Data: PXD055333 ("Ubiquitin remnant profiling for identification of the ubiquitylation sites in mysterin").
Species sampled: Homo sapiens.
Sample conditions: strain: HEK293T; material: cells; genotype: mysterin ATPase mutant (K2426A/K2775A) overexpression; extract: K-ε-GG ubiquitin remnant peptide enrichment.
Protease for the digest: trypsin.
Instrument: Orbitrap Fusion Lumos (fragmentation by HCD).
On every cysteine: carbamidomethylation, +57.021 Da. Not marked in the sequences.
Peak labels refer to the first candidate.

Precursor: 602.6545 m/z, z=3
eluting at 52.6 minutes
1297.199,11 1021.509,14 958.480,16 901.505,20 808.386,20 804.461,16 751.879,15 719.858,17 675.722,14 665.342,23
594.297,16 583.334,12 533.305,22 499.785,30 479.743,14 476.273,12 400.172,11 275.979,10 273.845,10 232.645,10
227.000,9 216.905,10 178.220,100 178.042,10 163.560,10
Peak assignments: y5+ (533.305) | y8+ (804.461) | y9+ (901.505) | y10++ (499.785) | b6+ (808.386)
Peptide matches:
#1 EK(+114.04)HLGEPPSALGLSTR [0.90]
PTMs: a diglycine remnant of ubiquitin on K2
Monoisotopic mass: 1804.9432 Da
Precursor error: -0.8 ppm
Explained intensity: 24%
Bond coverage: 4 of 15
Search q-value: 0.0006
Organism: Homo sapiens
Observed mass: 1804.942 Da
Residues whose order the peaks leave open: E1-E6, S9-L11, G12-R16